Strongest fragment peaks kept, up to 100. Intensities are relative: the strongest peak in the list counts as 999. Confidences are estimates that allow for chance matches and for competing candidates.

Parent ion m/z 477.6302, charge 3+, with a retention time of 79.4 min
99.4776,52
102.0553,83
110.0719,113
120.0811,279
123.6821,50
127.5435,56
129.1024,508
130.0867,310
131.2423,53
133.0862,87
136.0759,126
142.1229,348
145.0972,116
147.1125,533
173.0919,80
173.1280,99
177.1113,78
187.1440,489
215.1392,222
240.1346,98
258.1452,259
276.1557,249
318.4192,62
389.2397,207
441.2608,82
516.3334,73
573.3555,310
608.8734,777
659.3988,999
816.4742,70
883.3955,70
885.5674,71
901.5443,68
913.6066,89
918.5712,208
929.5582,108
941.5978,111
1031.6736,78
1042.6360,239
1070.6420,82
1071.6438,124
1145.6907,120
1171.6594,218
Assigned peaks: 147.1125 y1 +K | 276.1557 y2 +E | 389.2397 y3 +L | 918.5712 y7 | 516.3334 y8^2+ +L | 573.3555 y9^2+ +N | 608.8734 y10^2+ +A | 659.3988 y11^2+ +T | 215.1392 b2 +IT | 816.4742 b7 | 929.5582 b8 +I | 1042.6360 b9 +L | 129.1024 y1-18 | 130.0867 y1-17 | 258.1452 y2-18 | 901.5443 y7-17 | 187.1440 a2 | 145.0972 TA-28 internal | 173.0919 TA internal | 102.0553 immonium E | 120.0811 immonium F
Top candidate: ITANLFRILLEK 0.99
PTMs: none; Elemental formula: C67H115N17O17; Calculated mass: 1429.8657 Da; Intensity explained: 73%; Source protein: Alpha-mannosidase 2 (MAN2A1, Q16706)

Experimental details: The sample material stems from Homo sapiens. The sample: strain: U2OS; treatment: hydroxyurea; time: 2 h; extract: His10-SUMO-2 conjugate purification (denaturing). Proteolytic enzyme: trypsin. The fragments were produced by HCD.